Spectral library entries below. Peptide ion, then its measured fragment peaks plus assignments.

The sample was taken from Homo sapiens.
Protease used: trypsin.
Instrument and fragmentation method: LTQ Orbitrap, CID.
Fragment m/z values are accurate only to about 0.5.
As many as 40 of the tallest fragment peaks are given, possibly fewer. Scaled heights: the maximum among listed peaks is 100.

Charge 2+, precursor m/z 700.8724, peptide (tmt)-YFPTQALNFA
237.11 2% (y2)
262.10 1%
351.06 3% (y3)
376.19 1%
433.61 1%
447.14 3% (y4-NH3)
464.19 1% (y4)
469.17 7%
518.23 2%
525.79 10%
535.19 2%
540.20 5% (b2)
578.71 1%
582.83 8%
584.63 1%
642.34 2%
647.82 5%
656.43 100%
663.35 2% (y6)
667.84 1%
672.23 1%
683.44 3%
685.49 3%
689.82 5%
692.12 12% (precursor-H2O++)
738.31 2% (b4)
815.04 1%
861.57 5% (y8)
866.56 6% (b5)
868.57 2%
881.39 2%
882.21 1%
937.41 8% (b6)
938.25 1% (b6 isotope)
1050.67 13% (b7)
1164.58 6% (b8)
1165.49 2% (b8 isotope)
ID confidence: 0.99